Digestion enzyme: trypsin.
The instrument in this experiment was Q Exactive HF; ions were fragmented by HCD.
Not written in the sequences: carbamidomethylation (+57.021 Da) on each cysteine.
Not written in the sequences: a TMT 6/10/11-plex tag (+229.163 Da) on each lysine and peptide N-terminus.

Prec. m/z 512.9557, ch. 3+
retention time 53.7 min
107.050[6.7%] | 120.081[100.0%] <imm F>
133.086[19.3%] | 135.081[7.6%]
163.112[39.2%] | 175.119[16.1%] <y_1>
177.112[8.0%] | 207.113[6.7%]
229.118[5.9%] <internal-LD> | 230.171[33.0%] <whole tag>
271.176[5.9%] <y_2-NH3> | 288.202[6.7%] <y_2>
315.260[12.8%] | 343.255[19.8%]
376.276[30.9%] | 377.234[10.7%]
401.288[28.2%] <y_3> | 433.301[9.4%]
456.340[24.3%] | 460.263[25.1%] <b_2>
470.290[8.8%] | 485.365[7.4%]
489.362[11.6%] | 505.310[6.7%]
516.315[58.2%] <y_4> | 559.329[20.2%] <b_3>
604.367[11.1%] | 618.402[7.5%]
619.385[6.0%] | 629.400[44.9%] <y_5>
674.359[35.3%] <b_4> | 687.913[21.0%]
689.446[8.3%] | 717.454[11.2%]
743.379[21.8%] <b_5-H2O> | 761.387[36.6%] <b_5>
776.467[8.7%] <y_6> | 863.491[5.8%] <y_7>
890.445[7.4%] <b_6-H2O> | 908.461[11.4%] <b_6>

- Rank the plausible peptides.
    ETVDSFLDLLR	confident

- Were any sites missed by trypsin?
  No, none.

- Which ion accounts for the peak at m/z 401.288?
  The peak at m/z 401.288 is y_3: the last 3 residues (LLR), charge 1+.